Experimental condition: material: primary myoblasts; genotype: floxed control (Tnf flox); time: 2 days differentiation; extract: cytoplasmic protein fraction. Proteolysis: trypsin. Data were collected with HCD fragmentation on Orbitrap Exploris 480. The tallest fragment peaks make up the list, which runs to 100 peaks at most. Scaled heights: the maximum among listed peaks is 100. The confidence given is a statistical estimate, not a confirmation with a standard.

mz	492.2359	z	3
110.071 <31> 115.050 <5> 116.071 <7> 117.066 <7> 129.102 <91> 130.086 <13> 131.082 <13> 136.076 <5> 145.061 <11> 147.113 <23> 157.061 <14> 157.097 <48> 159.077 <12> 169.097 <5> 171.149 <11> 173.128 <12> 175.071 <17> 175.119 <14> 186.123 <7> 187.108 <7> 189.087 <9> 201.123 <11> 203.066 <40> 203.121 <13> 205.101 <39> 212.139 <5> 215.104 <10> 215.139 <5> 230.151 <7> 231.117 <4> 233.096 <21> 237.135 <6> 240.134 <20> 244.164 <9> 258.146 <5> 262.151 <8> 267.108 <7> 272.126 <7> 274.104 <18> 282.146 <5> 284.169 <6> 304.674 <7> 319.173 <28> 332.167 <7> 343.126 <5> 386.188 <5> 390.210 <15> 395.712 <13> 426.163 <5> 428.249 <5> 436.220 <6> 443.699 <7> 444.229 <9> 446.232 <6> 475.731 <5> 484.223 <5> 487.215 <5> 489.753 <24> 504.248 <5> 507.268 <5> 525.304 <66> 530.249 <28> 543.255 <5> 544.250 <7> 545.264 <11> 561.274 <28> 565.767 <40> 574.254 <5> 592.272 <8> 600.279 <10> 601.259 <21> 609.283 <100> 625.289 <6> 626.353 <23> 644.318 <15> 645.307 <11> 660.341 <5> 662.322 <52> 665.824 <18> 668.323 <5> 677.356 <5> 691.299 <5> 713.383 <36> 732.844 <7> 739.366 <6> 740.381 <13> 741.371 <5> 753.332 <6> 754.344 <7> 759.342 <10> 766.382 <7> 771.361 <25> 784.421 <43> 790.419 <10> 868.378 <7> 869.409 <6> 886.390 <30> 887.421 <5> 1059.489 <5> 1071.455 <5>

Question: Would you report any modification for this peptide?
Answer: No, none to report.

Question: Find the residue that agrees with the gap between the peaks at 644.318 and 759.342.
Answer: The residue mass of aspartate (D) is 115.027, which matches the gap of 115.024.

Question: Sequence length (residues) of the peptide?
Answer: 15 residues long.

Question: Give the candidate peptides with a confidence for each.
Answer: GSLSAGDKDHACSVK - firm, 99%

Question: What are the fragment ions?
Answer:
| m/z | ion |
|---|---|
| 110.07 | imm. H |
| 117.07 | a2 |
| 129.10 | y1-H2O |
| 130.09 | y1-NH3 |
| 145.06 | b2 |
| 147.11 | y1 |
| 230.15 | a3 |
| 240.13 | b3-H2O |
| 258.15 | b3 |
| 436.22 | y4 |
| 530.25 | y10++ |
| 565.77 | y11++ |
| 600.28 | y12-H2O++ |
| 609.28 | y12++ |
| 644.32 | y6 |
| 665.82 | y13++ |
| 759.34 | y7 |
| 1059.49 | y10 |

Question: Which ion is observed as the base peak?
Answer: The ion observed at m/z 609.283 is y12++. It represents the last 12 residues (SAGDKDHACSVK), charge 2+.

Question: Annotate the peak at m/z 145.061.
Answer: You are looking at b2 at m/z 145.061, which corresponds to the first 2 residues (GS), charge 1+.

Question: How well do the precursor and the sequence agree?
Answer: Expected m/z 492.2367; deviation -1.6 ppm.

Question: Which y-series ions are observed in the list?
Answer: y1, y4, y6, y7, y10, y11, y12 and y13.